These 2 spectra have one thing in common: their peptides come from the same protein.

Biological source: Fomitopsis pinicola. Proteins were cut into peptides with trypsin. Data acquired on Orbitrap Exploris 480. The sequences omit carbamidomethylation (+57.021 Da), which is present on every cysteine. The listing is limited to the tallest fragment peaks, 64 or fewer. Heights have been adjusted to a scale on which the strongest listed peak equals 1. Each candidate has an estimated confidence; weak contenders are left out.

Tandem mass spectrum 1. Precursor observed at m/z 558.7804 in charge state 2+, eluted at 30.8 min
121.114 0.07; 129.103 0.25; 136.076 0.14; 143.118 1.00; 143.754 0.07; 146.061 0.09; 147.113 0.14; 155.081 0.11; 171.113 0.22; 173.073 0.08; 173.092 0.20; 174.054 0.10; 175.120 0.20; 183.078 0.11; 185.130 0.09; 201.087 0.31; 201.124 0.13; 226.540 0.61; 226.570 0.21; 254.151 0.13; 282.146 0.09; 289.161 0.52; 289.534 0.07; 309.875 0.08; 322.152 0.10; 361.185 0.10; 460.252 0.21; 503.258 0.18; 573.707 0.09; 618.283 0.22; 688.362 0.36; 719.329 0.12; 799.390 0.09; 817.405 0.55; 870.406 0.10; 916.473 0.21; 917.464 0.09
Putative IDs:
- EAVEEVVREG | 99%
Explained peaks: y3 361.185, y4 460.252, y6 688.362, y7 817.405, y8 916.473, b2 201.087, y7-H2O 799.390, b2-H2O 183.078, b3-H2O 282.146, a2 173.092

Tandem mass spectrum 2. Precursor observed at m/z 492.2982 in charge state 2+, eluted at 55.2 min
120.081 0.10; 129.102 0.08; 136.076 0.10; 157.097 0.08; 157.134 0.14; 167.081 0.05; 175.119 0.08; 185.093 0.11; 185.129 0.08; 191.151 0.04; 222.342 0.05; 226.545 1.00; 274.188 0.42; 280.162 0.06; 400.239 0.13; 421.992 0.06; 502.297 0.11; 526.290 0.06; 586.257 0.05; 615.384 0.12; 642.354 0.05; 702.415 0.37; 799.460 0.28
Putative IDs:
- IAPSILDVR | 99%
Explained peaks: y1 175.119, y2 274.188, y4 502.297, y5 615.384, y6 702.415, y7 799.460, y7^2+ 400.239, b2 185.129, a2 157.134, internal-PS-CO 157.097, internal-PS-H2O 167.081, internal-PS 185.093, internal-PSILD 526.290

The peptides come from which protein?
4-aminobutyrate aminotransferase (FOMPIDRAFT_38932, S8G2K4, Fomitopsis schrenkii).

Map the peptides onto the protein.
IAPSILDVR (355-363), EAVEEVVREG (440-449).

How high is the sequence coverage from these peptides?
In residues: 19 of 449, or 4%.